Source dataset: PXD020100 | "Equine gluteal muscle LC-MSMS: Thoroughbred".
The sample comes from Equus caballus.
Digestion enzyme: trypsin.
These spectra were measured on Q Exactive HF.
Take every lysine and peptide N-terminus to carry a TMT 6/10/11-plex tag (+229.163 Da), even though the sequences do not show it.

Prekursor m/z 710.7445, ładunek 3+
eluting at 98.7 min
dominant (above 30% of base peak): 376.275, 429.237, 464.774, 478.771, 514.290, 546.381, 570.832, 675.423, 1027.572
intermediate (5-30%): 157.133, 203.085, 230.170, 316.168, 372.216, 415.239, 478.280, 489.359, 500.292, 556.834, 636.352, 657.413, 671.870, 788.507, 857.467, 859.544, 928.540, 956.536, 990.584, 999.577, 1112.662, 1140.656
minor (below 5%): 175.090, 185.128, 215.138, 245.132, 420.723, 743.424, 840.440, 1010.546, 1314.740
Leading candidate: REVENVAIMALEGLK
Estimated probability: 0.99
PTMs: only the fixed ones
Formula: C88[13C]8H166N22[15N]2O27S
Mass error: -7.8 ppm
Share of listed intensity explained: 89%
Species: Equus caballus
Measured neutral mass: 2129.212 Da
Residues whose order the peaks leave open: R1-E4
Matched peaks: 157.133 int AI-CO, 175.090 int MA-CO, 185.128 int AI, 203.085 int MA, 230.170 cleaved tag, 245.132 int IM, 316.168 int AIM, 372.216 b4²⁺, 376.275 y1, 415.239 int VAIM, 420.723 b5-NH3²⁺, 429.237 b5²⁺, 478.771 b6²⁺, 489.359 y2, 514.290 b7²⁺, 546.381 y3, 570.832 b8²⁺, 636.352 b9²⁺, 657.413 y4-H2O, 671.870 b10²⁺, 675.423 y4, 743.424 b4, 788.507 y5, 840.440 b5-NH3, 857.467 b5, 859.544 y6, 928.540 a6, 956.536 b6, 990.584 y7, 999.577 a7, 1010.546 b7-NH3, 1027.572 b7, 1112.662 a8, 1140.656 b8